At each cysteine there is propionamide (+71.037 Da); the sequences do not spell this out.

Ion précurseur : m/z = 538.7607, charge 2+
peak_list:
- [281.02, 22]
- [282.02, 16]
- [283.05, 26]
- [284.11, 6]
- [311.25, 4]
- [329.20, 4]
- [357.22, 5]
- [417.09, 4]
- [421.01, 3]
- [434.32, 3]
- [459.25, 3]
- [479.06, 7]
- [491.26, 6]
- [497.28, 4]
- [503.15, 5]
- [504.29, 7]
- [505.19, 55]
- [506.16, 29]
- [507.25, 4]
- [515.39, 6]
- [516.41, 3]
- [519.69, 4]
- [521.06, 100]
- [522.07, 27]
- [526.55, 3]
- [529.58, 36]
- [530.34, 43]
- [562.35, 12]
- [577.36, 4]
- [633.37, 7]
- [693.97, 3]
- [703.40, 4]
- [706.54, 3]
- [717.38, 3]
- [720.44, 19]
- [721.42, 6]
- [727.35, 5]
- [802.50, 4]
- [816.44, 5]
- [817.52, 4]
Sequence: ADGLSAGAQMR
How sure: 99%
Modifications: none
Molecular formula: C42H73N15O16S
Intensity explained: 32%
Precursor neutral mass: 1075.507 Da
Order taken from the database: A1-L4, Q9-R11
Peak identities: a4 (329.20), b4 (357.22), y3 (434.32), b6-H2O (497.28), y4 (505.19), b6 (515.39), prec-H2O++ (529.58), y5 (562.35), y6 (633.37), y7-NH3 (703.40), y7 (720.44), y7 isotope (721.42), y8-NH3 (816.44)

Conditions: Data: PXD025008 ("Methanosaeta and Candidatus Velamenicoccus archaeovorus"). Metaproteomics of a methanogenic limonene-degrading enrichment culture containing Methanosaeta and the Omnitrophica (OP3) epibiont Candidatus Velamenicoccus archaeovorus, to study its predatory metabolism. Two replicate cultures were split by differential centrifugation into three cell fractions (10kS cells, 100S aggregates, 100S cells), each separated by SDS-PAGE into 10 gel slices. Sample conditions: run type: fraction series; organism: Methanosaeta and Candidatus Velamenicoccus archaeovorus (enrichment culture); material: cells; medium: methanogenic medium with limonene as carbon source; fraction: gel slice 01. The enzyme used for digestion was trypsin. The mass spectrometer used was LTQ Orbitrap Velos, with CID as the fragmentation method. Fragment m/z values are accurate only to about 0.5.